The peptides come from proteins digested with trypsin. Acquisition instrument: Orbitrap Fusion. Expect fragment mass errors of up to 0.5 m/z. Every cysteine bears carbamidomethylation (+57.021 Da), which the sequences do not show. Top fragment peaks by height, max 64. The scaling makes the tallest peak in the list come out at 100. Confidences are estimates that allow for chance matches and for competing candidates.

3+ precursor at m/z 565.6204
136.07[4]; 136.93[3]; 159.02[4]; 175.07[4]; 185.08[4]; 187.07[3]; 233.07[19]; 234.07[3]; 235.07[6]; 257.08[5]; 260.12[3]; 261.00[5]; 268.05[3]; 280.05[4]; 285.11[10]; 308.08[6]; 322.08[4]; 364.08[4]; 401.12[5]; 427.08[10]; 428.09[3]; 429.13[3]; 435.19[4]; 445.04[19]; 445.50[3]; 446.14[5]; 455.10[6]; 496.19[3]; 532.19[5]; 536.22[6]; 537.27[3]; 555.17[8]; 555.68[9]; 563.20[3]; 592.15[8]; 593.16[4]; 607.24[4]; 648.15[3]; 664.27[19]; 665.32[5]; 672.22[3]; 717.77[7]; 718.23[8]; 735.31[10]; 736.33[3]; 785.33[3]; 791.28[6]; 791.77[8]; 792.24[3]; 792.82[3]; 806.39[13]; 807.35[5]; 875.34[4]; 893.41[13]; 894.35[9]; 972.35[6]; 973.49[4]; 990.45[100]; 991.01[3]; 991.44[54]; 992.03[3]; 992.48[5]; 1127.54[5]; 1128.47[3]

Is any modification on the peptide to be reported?
No, there is none to report.

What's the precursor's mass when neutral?
The neutral mass is 1693.839 Da, from (m/z − 1.00728) × 3.

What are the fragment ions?
175.07 -> y1, 233.07 -> a2, 261.00 -> b2, 322.08 -> y2, 435.19 -> y3, 445.04 -> b7^2, 536.22 -> y4, 555.68 -> y11-17^2 or y11-18^2, 607.24 -> y5, 664.27 -> y6, 665.32 -> y6 13C, 717.77 -> y13^2, 735.31 -> y7, 736.33 -> y7 13C, 791.77 -> y14^2, 806.39 -> y8, 807.35 -> y8 13C, 875.34 -> y9-18, 893.41 -> y9, 894.35 -> y9 13C, 990.45 -> y10, 1127.54 -> y11, 1128.47 -> y11 13C

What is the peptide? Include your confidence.
LFCFHPSAAGATLFR (0.99)

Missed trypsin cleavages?
Count: 0.